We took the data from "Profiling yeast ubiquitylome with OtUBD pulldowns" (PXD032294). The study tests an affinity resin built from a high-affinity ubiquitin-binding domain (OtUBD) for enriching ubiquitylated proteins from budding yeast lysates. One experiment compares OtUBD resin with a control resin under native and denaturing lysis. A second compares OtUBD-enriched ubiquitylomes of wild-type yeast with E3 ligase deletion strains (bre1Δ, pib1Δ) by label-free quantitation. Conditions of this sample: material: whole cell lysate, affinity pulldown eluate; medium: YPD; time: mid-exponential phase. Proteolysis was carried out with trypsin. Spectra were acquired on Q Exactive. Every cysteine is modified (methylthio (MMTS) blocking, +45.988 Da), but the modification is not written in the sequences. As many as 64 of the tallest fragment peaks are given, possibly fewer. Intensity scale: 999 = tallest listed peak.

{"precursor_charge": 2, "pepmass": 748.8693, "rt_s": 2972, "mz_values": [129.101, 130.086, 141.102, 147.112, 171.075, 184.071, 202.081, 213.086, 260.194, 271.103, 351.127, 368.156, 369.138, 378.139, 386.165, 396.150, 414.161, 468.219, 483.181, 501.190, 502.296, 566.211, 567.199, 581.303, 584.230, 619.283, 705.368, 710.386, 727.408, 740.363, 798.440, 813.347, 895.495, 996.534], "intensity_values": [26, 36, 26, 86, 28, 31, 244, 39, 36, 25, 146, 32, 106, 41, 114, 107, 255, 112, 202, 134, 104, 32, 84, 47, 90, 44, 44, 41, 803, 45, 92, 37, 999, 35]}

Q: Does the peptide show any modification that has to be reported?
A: Yes. On the peptide: cyclisation to pyroglutamate on the N-terminus.

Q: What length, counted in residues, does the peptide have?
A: 14 residues long.

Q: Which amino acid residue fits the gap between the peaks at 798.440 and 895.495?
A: Taking the difference yields 97.055, in agreement with proline (P), residue mass 97.053.

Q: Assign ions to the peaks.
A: y8 = 895.495; y6 = 727.408; b4 = 414.161; int. SN = 202.081; b5-H2O = 483.181; b5 = 501.190; a4 = 386.165; int. PQNQ = 468.219; b4-H2O = 396.150; y4 = 502.296; y7 = 798.440; b6-H2O = 584.230; y1 = 147.112; int. PQNQI = 581.303; parent-NH3^2 = 740.363; y6-NH3 = 710.386; b2 = 213.086; y2 = 260.194; y1-NH3 = 130.086; y9 = 996.534; int. SN-H2O = 184.071; y1-H2O = 129.101

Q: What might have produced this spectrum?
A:
1. [-17.0265]-QTSNSTPAPQNQIK - 99%

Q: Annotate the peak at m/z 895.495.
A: For m/z 895.495, the assignment is y8: the last 8 residues (PAPQNQIK), charge 1+.

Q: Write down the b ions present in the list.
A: b2, b4 and b5.

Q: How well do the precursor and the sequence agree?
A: Expected m/z 748.8706; deviation -1.8 ppm.